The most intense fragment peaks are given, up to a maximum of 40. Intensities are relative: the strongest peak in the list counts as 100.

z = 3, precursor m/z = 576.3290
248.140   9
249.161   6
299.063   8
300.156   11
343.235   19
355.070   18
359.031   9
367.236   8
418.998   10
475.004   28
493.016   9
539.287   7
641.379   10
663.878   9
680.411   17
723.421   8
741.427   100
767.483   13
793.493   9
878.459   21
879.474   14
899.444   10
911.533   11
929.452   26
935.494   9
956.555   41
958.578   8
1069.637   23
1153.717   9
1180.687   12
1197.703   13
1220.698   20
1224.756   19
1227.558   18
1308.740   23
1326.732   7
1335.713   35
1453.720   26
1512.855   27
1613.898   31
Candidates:
  ITSVEQIYLHSLPVK | 0.99
Matched intensity: 33%
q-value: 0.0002
Protein match: Small ribosomal subunit protein uS5 (RPS21, Q5A900)
Organism: Candida albicans
Order not shown by the fragments: S3-V4, H10-L12, P13-K15
Explained peaks: 343.235 (y3); 680.411 (y6); 793.493 (y7); 956.555 (y8); 1069.637 (y9); 1197.703 (y10); 1326.732 (y11); 663.878 (y11++); 1512.855 (y13); 1613.898 (y14); 1180.687 (y10-NH3); 1308.740 (y11-H2O)

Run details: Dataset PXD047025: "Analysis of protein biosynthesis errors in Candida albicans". Material from Candida albicans was analysed. Experimental condition: strain: T0; genotype: wild type; material: cells; medium: YPD; time: exponential phase (OD 1.0-1.5). Digestion enzyme: trypsin. The peptides were measured on Q Exactive.